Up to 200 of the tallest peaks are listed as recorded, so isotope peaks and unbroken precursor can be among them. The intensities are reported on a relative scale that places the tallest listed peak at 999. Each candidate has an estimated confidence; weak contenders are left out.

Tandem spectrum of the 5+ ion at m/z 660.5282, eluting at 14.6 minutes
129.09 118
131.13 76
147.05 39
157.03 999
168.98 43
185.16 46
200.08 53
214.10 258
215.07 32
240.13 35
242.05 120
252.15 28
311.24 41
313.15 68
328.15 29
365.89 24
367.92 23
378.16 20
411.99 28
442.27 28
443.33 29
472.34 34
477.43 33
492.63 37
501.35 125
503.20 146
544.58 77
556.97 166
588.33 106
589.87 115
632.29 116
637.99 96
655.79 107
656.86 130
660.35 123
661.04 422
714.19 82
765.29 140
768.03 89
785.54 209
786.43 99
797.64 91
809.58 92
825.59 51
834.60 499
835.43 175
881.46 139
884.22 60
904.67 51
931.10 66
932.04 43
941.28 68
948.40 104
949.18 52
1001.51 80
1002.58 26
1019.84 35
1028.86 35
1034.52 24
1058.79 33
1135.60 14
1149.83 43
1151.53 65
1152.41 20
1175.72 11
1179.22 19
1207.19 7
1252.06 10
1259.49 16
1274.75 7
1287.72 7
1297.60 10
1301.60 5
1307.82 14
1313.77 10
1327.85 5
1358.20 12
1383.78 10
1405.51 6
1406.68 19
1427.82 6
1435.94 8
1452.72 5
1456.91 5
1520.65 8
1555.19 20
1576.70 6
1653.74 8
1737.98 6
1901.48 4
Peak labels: 503.20: y5; 252.15: y5 2+; 1001.51: y10; 501.35: y10 2+; 809.58: y16 2+; 881.46: y18 2+; 931.10: y19 2+; 1151.53: y23 2+; 1019.84: y30 3+; 242.05: b2; 313.15: b3; 655.79: b12 2+; 632.29: b18 3+; 1149.83: b22 2+; 157.03: y1-H2O; 214.10: a2; 588.33: y12 2+ or y18 3+; 768.03: y23 3+ or b7; 656.86: prec-H2O 5+; 1002.58: y10 M+1
Peptide: IQAQQQATKPSKEVSGPN(deam)ETSSPGSEKPSGSR
Est. probability: 70%
Neutral mass: 3297.605 Da

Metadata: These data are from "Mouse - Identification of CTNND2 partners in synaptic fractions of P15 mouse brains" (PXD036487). Taxonomy: Mus musculus. The sample: strain: Swiss; material: brain synaptic membrane fraction; time: postnatal day 15. The protease here was trypsin. Acquired on Orbitrap Fusion with HCD. Expect fragment mass errors of up to 0.5 m/z.